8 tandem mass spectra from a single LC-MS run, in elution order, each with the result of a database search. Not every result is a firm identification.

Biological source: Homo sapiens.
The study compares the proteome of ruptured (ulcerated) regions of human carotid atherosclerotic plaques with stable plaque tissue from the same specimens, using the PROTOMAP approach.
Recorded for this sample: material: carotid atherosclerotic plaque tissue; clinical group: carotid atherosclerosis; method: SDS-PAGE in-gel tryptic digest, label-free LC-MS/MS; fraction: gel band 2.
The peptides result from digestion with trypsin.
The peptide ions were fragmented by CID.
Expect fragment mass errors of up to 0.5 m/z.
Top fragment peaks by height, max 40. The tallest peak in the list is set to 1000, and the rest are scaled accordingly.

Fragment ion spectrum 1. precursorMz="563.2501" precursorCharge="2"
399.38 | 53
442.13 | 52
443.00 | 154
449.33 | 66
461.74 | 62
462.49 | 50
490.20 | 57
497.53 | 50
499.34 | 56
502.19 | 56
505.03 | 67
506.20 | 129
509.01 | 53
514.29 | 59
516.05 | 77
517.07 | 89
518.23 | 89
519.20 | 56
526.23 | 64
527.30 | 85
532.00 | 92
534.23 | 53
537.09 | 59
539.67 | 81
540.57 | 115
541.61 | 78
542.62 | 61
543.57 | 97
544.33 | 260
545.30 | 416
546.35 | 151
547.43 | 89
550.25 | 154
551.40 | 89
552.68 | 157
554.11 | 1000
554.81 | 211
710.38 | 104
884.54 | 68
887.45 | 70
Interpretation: QLC(+71.04)C(+57.02)C(+57.02)SVGK (0.40)
Peak assignments: b3-NH3 = 399.38, y7++ = 443.00, y8++ = 499.34, y5 = 550.25, prec-H2O++ = 554.11, y6 = 710.38, y7 = 884.54

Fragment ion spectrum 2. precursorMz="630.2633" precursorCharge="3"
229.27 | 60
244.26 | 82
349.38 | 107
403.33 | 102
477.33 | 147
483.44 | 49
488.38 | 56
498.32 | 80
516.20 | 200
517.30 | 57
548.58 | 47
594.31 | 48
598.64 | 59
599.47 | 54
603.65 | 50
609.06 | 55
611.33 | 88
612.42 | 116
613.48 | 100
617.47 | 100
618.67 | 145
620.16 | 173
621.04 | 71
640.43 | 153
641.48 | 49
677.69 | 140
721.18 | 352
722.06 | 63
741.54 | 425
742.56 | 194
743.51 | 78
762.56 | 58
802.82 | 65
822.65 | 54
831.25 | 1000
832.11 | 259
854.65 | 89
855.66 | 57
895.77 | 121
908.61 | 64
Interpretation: VEGYSGTAGDSM(+15.99)AYHN(+0.98)GR (0.25)
Peak assignments: b2 = 229.27, y13++ = 677.69, y14++ = 721.18, y16++ = 831.25, y17++ = 895.77

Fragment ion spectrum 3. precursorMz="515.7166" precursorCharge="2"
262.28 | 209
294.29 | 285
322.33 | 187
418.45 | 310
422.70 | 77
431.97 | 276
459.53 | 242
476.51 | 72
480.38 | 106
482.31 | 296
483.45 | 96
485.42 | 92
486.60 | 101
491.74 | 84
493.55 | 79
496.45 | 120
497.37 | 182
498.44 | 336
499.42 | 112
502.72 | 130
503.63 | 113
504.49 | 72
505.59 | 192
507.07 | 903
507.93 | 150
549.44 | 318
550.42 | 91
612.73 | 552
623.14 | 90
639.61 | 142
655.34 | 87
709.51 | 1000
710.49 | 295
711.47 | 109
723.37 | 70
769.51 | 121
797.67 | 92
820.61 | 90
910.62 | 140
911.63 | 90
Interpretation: C(+71.04)FC(+57.02)MGVSR (0.35)
Peak assignments: y2 = 262.28, a2 = 294.29, b2 = 322.33, y4 = 418.45, b3 = 482.31, b3 M+1 = 483.45, prec-H2O++ = 507.07, y5 = 549.44, y5 M+1 = 550.42, y6 = 709.51, y6 M+1 = 710.49, b6 = 769.51

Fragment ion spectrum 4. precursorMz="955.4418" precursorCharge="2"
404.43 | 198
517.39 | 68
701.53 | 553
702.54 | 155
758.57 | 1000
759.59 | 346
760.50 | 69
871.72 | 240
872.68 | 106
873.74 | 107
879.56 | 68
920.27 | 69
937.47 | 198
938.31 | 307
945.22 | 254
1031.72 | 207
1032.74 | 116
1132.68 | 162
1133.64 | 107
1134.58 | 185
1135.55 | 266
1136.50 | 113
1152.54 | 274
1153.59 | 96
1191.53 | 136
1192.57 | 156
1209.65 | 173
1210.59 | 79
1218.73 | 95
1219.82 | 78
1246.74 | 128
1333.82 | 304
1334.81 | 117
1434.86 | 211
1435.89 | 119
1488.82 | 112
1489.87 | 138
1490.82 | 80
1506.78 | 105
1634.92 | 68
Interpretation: SC(+71.04)DVTSNTC(+57.02)LGPSIQTR (0.70)
Peak assignments: y3 = 404.43, y4 = 517.39, y6 = 701.53, y6 M+1 = 702.54, y7 = 758.57, y7 M+1 = 759.59, y8 = 871.72, y8 M+1 = 872.68, b8 = 879.56, y9 = 1031.72, y9 M+1 = 1032.74, y10 = 1132.68, y10 M+1 = 1133.64, b10-H2O = 1134.58, b10-NH3 = 1135.55, b10-NH3 M+1 = 1136.50, b10 = 1152.54, b10 M+1 = 1153.59, b11-H2O = 1191.53, b11-NH3 = 1192.57, b11 = 1209.65, b11 M+1 = 1210.59, y11 = 1246.74, y12 = 1333.82, y12 M+1 = 1334.81, y13 = 1434.86, y13 M+1 = 1435.89, b14-H2O = 1488.82, b14-NH3 = 1489.87, b14-NH3 M+1 = 1490.82, b14 = 1506.78, b15 = 1634.92

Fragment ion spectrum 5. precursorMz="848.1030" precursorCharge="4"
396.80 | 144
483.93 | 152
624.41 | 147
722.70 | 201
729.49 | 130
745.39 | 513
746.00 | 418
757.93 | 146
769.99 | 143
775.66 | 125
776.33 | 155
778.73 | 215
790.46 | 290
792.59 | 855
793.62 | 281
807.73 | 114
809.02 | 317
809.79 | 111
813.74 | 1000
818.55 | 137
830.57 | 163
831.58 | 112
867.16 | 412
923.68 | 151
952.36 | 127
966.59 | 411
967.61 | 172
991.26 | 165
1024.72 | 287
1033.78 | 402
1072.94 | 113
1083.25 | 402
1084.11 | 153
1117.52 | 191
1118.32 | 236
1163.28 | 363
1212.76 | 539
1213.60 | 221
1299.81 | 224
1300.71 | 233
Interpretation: DRPC(+57.02)QNGGQC(+57.02)HDSESSSYVC(+57.02)VC(+71.04)PAGFTGSR (0.40)
Peak assignments: y8++ = 396.80, y9++ = 483.93, y6 = 624.41, y8 = 792.59, y8 M+1 = 793.62, b21+++ = 809.02, y9 = 966.59, y9 M+1 = 967.61, b27+++ or b18-H2O++ = 1024.72, b18++ = 1033.78, b19++ = 1083.25, b20++ = 1163.28, b21++ = 1212.76, b22++ = 1299.81

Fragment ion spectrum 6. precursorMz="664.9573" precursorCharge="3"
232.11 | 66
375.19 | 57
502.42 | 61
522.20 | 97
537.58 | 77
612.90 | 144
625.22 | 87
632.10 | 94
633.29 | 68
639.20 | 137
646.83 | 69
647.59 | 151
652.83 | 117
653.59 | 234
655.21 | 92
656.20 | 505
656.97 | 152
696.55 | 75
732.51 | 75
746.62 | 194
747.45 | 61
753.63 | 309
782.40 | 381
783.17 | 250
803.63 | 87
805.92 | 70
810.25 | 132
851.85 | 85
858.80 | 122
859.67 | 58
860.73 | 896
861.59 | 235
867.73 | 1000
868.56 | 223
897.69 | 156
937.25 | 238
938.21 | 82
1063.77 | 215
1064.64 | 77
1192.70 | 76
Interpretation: none found

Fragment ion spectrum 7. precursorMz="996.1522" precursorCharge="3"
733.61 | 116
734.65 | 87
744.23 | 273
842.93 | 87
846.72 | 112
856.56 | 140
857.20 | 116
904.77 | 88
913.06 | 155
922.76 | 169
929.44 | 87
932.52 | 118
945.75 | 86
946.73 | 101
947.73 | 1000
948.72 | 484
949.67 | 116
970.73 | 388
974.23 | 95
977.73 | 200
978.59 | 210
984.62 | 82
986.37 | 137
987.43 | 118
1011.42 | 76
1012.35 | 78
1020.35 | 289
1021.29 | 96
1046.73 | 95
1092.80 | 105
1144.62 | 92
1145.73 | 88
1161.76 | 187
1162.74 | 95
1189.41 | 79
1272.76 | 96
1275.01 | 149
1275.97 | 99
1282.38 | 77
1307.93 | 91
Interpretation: AQLYIDC(+57.02)EKM(+15.99)ENAELDVPIQSVFTR with an M+1 precursor (0.75)
Peak assignments: b14++ = 856.56, b15++ = 913.06, y8 = 947.73, y8 M+1 = 948.72, b16++ = 970.73, b17++ = 1020.35, y9 = 1046.73, y10 = 1161.76, y10 M+1 = 1162.74, b20++ = 1189.41, y11 = 1275.01, y11 M+1 = 1275.97, b22++ = 1282.38

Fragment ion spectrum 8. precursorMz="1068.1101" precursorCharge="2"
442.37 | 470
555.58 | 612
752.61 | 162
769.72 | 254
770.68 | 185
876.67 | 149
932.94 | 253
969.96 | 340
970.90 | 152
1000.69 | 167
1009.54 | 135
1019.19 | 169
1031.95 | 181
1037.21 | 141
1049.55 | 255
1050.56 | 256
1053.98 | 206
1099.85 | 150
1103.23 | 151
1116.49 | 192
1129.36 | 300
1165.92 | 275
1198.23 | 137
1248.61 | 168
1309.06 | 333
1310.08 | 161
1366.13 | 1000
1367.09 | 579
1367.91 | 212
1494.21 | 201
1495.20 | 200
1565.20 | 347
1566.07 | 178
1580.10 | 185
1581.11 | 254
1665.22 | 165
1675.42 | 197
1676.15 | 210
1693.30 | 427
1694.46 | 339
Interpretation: NGVLWAQGPLETVTLLPVAR with an M+1 precursor (0.90)
Modifications: none
Protein: Sialoadhesin (SIGLEC1, Q9BZZ2)
Peak assignments: y4 = 442.37, y5 = 555.58, b7-NH3 = 752.61, b7 or y7 = 769.72, y17++ = 932.94, y9 = 969.96, y9 M+1 = 970.90, b11 = 1165.92, y12 = 1309.06, y12 M+1 = 1310.08, y13 = 1366.13, y13 M+1 = 1367.09, y14 = 1494.21, y14 M+1 = 1495.20, y15 = 1565.20, y15 M+1 = 1566.07, b15 = 1580.10, a16 = 1665.22, b16-NH3 = 1676.15, b16 = 1693.30, b16 M+1 = 1694.46